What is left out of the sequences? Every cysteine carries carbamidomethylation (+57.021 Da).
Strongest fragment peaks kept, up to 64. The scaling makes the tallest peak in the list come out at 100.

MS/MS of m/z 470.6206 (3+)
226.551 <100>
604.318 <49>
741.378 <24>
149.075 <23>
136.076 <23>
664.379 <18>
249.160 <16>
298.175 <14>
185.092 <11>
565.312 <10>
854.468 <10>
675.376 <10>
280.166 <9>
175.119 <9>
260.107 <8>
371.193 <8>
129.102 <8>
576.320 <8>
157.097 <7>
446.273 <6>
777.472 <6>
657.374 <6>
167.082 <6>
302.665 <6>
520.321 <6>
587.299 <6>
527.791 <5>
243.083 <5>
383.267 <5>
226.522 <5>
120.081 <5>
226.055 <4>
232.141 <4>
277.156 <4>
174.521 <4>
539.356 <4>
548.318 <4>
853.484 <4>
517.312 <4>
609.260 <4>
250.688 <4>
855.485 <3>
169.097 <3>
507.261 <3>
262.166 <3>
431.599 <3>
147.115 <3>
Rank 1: SPIKIPVGTATLGR
Posterior probability: 99%
Next best: n/a
Mods: none; Elemental formula: C63H112N18O18; Calculated monoisotopic mass: 1408.8402 Da; Mass error: -0.2 ppm; Share of listed intensity explained: 21%; Cleavages seen: 8 of 13; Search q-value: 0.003; Peptide ends: one end was not made by the enzyme
Peak annotations: b3 at 298.175; b2 at 185.092; y9-NH3 at 854.468; y7 at 675.376; b3-H2O at 280.166; y1 at 175.119; a2 at 157.097; y4 at 446.273; y7-H2O at 657.374; b2-H2O at 167.082; y2 at 232.141; b5 at 539.356; y9-H2O at 853.484; y5 at 517.312

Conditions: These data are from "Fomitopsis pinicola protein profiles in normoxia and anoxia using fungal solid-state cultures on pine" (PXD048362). Sampled organism(s): Fomitopsis pinicola. Proteolysis was carried out with trypsin. The instrument was Orbitrap Exploris 480.